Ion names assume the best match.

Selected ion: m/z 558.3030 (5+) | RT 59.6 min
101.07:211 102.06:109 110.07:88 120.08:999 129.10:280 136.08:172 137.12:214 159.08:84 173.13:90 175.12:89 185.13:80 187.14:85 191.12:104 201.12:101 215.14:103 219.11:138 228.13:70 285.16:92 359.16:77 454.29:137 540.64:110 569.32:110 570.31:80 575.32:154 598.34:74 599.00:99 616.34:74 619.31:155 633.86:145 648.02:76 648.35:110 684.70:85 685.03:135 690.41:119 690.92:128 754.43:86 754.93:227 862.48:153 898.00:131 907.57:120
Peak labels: [(175.12, "y1 +R"), (569.32, "y4 +HKE"), (285.16, "y4++"), (754.43, "y6 +GK"), (633.86, "y11++"), (690.41, "y12++ +L"), (754.93, "y13++ +E"), (862.48, "y15++ +SQ"), (575.32, "y15+++"), (898.00, "y16++ +A"), (599.00, "y16+++"), (648.02, "y17+++ +F"), (215.14, "b2 +IT"), (619.31, "b6"), (187.14, "a2"), (159.08, "int. TG"), (185.13, "int. LA"), (191.12, "int. AF-CO"), (219.11, "int. AF"), (228.13, "int. VQ"), (101.07, "imm(Q)"), (102.06, "imm(E)"), (110.07, "imm(H)"), (120.08, "imm(F)"), (648.35, "y17+++ M+1")]
Peptide call: ITGEAFVQFASQELAEKALGKHKER
Est. probability: 90%
Formula: C124H199N35O38
Cleavages seen: 11 of 24
From protein: Heterogeneous nuclear ribonucleoprotein F (HNRNPF, P52597)
Location: 151-175
Taxon: Homo sapiens
Residues the ladder does not order: I1-T2, G3-F6, V7-Q8, S11-Q12, A15-L19, G20-K21, H22-E24

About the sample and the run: Source organism: Homo sapiens. Conditions of this sample: strain: MCF-7; material: cell lysate; method: SILAC, Q Exactive; silac pair: MCF-7 vs MCF-7 control. The protein sample was treated with trypsin for digestion. How were the ions fragmented? By HCD.